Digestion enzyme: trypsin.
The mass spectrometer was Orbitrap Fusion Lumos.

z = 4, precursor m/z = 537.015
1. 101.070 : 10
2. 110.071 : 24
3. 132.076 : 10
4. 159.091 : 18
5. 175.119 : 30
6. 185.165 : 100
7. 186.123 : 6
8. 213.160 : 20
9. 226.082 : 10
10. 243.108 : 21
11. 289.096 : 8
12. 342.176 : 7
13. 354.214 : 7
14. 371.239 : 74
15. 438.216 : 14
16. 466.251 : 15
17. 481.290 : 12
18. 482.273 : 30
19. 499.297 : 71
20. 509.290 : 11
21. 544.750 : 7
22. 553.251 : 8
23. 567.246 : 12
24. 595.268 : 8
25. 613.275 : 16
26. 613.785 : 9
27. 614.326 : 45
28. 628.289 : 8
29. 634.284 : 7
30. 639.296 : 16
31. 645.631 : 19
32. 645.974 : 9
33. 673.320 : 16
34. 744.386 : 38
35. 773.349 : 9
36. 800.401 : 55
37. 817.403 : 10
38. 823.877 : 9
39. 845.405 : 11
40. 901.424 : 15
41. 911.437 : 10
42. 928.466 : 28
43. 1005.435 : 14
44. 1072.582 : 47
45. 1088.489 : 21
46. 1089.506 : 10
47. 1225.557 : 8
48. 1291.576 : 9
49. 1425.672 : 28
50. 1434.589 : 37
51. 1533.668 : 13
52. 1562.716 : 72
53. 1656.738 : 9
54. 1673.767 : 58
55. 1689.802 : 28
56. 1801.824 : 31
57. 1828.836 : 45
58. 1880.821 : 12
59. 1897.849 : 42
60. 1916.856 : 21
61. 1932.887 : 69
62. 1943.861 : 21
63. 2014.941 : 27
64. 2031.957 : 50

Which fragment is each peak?
y1 +R	175.119
y3 +PV	371.239
y3++	186.123
y4 +Q	499.297
y5 +D	614.326
y6 +W	800.401
y7 +Q	928.466
y8 +C(cam)	1088.489
y8++	544.750
y9 +H	1225.557
y9++	613.275
y11 +SL	1425.672
y12 +H	1562.716
y15 +NQQ	1932.887
y16 +V	2031.957
b2 +LV	213.160
b11++	673.320
b13++ +WD	823.877
y3-NH3	354.214
y4-H2O	481.290
y4-NH3	482.273
y7-NH3	911.437
y12-NH3++	773.349
y13-NH3	1673.767
y14-NH3	1801.824
y14-NH3++	901.424
y16-NH3	2014.941
a2	185.165
int(NQ)	243.108
int(C(cam)Q)	289.096
int(VNQ)	342.176
immonium Q	101.070
immonium H	110.071
immonium W	159.091

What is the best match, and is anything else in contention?
LVNQQHSLHC(cam)QWDQPVR
ID confidence: 99%
Close rivals: none

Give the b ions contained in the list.
b2, b11 and b13.

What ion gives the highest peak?
It is a2 at m/z 185.165: the first 2 residues (LV), charge 1+, minus CO.

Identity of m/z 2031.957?
mz=2031.957; ion=y16; description=the last 16 residues (VNQQHSLHCQWDQPVR), charge 1+